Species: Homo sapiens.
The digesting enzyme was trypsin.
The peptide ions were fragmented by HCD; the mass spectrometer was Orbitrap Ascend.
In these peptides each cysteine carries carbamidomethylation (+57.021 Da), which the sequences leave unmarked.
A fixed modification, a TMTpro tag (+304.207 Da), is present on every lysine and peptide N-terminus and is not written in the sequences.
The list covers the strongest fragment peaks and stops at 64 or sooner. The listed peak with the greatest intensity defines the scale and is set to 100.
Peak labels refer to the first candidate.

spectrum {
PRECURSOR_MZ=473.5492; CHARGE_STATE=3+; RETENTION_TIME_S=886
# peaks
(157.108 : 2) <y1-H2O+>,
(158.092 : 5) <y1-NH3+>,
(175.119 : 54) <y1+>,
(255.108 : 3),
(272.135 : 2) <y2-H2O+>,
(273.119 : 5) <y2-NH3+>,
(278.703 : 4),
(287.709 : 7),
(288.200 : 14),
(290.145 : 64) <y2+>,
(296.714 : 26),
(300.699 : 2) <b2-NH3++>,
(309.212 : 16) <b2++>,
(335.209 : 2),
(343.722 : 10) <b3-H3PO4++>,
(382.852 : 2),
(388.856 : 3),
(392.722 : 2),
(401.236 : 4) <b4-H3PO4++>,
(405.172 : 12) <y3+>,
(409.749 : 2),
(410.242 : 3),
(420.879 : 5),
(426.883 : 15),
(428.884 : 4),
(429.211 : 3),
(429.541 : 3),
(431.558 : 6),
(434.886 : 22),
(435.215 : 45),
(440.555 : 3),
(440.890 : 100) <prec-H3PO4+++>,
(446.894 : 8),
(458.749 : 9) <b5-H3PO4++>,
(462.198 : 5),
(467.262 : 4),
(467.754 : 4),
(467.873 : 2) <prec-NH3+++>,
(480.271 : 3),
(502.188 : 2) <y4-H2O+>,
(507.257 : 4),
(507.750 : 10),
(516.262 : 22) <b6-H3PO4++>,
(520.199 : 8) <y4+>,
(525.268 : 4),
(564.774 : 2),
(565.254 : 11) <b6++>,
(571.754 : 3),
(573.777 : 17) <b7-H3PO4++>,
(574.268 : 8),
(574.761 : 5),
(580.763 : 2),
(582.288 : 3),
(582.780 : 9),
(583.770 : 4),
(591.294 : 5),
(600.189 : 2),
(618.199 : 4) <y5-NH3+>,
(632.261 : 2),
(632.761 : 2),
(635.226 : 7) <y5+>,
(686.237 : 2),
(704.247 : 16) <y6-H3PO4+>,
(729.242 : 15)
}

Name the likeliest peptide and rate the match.
1. RRS(+79.97)DDDDR	firm

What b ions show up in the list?
b2 and b6.

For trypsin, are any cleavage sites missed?
Count: 2. Location: after R1 and R2.

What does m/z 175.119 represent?
The peak at m/z 175.119 comes from y1+, that is, the last residue (R), charge 1+.